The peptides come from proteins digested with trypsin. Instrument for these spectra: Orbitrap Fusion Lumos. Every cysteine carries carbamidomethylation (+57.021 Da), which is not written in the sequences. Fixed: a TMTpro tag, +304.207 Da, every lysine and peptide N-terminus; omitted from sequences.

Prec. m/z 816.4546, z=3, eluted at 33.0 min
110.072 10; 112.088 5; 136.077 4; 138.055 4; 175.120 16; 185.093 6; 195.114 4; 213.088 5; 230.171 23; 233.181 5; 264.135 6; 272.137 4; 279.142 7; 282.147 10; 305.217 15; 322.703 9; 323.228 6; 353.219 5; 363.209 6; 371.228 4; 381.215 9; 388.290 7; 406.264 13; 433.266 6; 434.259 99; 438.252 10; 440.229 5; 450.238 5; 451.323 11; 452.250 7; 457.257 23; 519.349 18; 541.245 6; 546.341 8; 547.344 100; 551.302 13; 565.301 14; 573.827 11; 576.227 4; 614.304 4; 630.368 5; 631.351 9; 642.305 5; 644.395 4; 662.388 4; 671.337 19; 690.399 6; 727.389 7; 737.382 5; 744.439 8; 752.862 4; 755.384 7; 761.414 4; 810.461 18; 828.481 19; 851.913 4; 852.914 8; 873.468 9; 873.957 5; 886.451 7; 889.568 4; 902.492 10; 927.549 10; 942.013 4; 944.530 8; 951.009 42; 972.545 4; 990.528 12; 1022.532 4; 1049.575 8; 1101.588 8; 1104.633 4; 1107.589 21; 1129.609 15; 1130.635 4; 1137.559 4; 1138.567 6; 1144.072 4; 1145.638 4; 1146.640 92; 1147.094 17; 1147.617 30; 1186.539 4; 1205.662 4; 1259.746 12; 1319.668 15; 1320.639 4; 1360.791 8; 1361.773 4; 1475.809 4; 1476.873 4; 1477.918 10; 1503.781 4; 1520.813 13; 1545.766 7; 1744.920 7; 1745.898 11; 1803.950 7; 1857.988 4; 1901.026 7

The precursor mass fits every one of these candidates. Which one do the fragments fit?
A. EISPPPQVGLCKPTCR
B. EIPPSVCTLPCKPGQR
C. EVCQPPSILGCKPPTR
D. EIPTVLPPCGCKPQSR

Answer: B
Totals of matched b and y ions: 6 for A, 19 for B, 3 for C and 8 for D.

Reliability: 0.99
Peak labels:
| m/z | ion |
|---|---|
| 112.09 | imm(R-17) |
| 175.12 | y1 |
| 185.09 | internal-PS |
| 195.11 | internal-PP |
| 264.14 | internal-PPS-18 |
| 282.15 | internal-PPS |
| 305.22 | cleaved tag |
| 381.22 | internal-PPSV |
| 406.26 | a1 |
| 434.26 | b1 |
| 440.23 | y4-17 |
| 457.26 | y4 |
| 519.35 | a2 |
| 541.25 | internal-PPSVC |
| 547.34 | b2 |
| 565.30 | y7-17^2 |
| 573.83 | y7^2 |
| 630.37 | y8^2 |
| 644.40 | b3 |
| 690.40 | internal-PCK |
| 810.46 | precursor-18^3 |
| 828.48 | b5 |
| 889.57 | y5 |
| 902.49 | y13^2 |
| 927.55 | b6 |
| 942.01 | y14-18^2 |
| 951.01 | y14^2 |
| 1049.58 | y6 |
| 1129.61 | y7-17 |
| 1146.64 | y7 |
| 1259.75 | y8 |
| 1360.79 | y9 |
| 1503.78 | y10-17 |
| 1520.81 | y10 |
| 1803.95 | y13 |
| 1901.03 | y14 |
Probably co-isolated: RPSEEPEPDYEAIQTLNR/3 at m/z 816.75, with y6 744.44, y9 1107.59, y11 1319.67, y13 1545.77